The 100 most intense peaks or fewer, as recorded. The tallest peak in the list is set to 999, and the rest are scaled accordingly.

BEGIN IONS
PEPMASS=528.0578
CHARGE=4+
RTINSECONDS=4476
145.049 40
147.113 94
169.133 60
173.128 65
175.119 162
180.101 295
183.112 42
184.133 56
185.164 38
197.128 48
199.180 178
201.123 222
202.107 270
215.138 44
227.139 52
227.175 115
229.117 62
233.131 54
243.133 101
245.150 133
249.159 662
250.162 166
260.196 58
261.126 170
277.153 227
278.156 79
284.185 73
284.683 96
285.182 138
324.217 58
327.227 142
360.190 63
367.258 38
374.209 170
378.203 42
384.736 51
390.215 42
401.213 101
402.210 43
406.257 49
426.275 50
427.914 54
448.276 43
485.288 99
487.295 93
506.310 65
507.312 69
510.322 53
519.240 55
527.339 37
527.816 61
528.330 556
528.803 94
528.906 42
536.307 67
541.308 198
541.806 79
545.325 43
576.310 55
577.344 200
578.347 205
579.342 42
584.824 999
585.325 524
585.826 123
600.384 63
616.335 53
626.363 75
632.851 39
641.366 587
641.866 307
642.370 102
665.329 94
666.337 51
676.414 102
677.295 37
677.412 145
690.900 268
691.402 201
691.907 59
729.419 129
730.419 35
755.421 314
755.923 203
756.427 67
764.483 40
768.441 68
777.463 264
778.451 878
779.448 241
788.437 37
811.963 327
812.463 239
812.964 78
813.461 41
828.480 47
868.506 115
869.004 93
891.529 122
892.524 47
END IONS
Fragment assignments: 175.119: y1 +R; 401.213: y3 +PE; 626.363: y5 +PK; 448.276: y7^2 +RL; 541.308: y9^2 +GE; 584.824: y10^2 +S; 390.215: y10^3; 641.366: y11^2 +I; 427.914: y11^3; 690.900: y12^2 +V; 755.421: y13^2 +E; 811.963: y14^2 +L; 868.506: y15^2 +L; 579.342: y15^3; 261.126: b2 +LM(+15.99); 374.209: b3 +L; 487.295: b4 +L; 729.419: b6 +LE; 576.310: y10-17^2; 632.851: y11-17^2; 197.128: b2-64; 233.131: a2; 541.806: y9^2 13C; 585.325: y10^2 13C; 585.826: y10^2 13C2; 641.866: y11^2 13C; 642.370: y11^2 13C2; 691.402: y12^2 13C; 691.907: y12^2 13C2; 730.419: b6 13C; 755.923: y13^2 13C; 756.427: y13^2 13C2; 812.463: y14^2 13C; 812.964: y14^2 13C2; 813.461: y14^2 13C3; 869.004: y15^2 13C
Candidate: LM(+15.99)LLLEVISGERLPKPER, very high
Molecular formula: C94H165N25O27S
Theoretical neutral mass: 2108.2027 Da
Backbone bonds with an ion: 12 of 17
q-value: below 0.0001
Protein: Alpha-actinin-4 (Actn4, P57780)
Position in protein: 85-102
Taxon: Mus musculus
Neutral mass: 2108.202 Da
Order not shown by the fragments: L1-M2, G10-E11, R12-L13, P14-K15, P16-E17
Further peaks fit a co-eluting peptide: YLTVAAIFR (2+, m/z 527.31): 277.153: b2; 378.203: b3; 506.310: y4; 577.344: y5; 676.414: y6; 777.463: y7

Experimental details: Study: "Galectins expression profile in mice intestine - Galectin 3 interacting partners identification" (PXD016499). The sample was sourced from Mus musculus. Recorded for this sample: strain: C57BL/6; material: jejunum enterocytes. The proteins had been digested by trypsin. Fragmentation type: HCD.